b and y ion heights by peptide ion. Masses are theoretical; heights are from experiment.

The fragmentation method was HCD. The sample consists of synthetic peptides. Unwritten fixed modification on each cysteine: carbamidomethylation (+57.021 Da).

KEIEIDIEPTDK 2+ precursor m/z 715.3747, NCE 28
460.240 : 999 [y4]
1172.604 : 729 [y10]
817.394 : 509 [y7]
1301.647 : 500 [y11]
1059.520 : 460 [y9]
930.478 : 430 [y8]
970.509 : 410 [b8]
702.367 : 290 [y6]
371.229 : 200 [b3]
589.283 : 200 [y5]
728.383 : 200 [b6]
613.356 : 190 [b5]
262.140 : 180 [y2]
500.271 : 160 [b4]
1283.637 : 160 [b11]
147.113 : 140 [y1]
258.145 : 130 [b2]
841.467 : 130 [b7]
1168.610 : 60 [b10]
363.187 : 50 [y3]
651.327 : 20 [y11 2+]
1067.562 : 20 [b9]

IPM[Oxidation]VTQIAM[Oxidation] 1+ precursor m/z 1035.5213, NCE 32
686.354 : 999 [b6]
799.438 : 360 [b7]
457.248 : 290 [b4]
558.296 : 210 [b5]
237.090 : 200 [y2]
350.174 : 150 [y3]
358.180 : 150 [b3]
211.144 : 130 [b2]
579.281 : 120 [y5]
166.053 : 100 [y1]
478.233 : 100 [y4]
870.475 : 100 [b8]
922.437 : 100 [y8]

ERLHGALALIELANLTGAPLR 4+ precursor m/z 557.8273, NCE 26
602.346 : 999 [b11 2+]
513.314 : 799 [y5]
614.362 : 799 [y6]
751.428 : 420 [b14 2+]
658.888 : 400 [b12 2+]
481.283 : 350 [b9 2+]
694.406 : 340 [b13 2+]
424.741 : 250 [b8 2+]
537.825 : 200 [b10 2+]
385.256 : 150 [y3]
841.489 : 120 [y8]
727.446 : 110 [y7]
389.222 : 90 [b7 2+]
463.273 : 90 [b13 3+]
538.982 : 90 [b15 3+]
439.594 : 80 [b12 3+]
456.293 : 80 [y4]
307.685 : 60 [y6 2+]
332.680 : 60 [b6 2+]
807.970 : 60 [b15 2+]
961.558 : 60 [b9]
401.900 : 50 [b11 3+]
848.474 : 50 [b8]
664.353 : 30 [b6]
912.526 : 30 [y9]
175.119 : 20 [y1]
193.132 : 20 [y3 2+]
364.227 : 20 [y7 2+]
501.288 : 20 [b14 3+]
572.665 : 20 [b16 3+]
685.397 : 20 [b20 3+]
777.437 : 20 [b7]
1074.642 : 20 [b10]
1203.684 : 20 [b11]
297.161 : 10 [b5 2+]
421.248 : 10 [y8 2+]
536.294 : 10 [b4]

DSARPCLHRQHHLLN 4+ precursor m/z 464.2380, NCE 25
536.936 : 999 [b13 3+]
574.630 : 839 [b14 3+]
551.295 : 799 [y13 3+]
499.241 : 789 [b12 3+]
133.061 : 529 [y1]
580.306 : 340 [y14 3+]
527.616 : 280 [y12 3+]
679.828 : 220 [b11 2+]
748.358 : 190 [b12 2+]
203.066 : 110 [b2]
246.145 : 70 [y2]
215.606 : 40 [b4 2+]
712.870 : 40 [y11 2+]
430.204 : 30 [b4]
475.582 : 30 [y11 3+]
527.786 : 30 [y8 2+]
584.328 : 30 [y9 2+]
804.900 : 30 [b13 2+]
453.555 : 20 [b11 3+]
459.257 : 20 [y7 2+]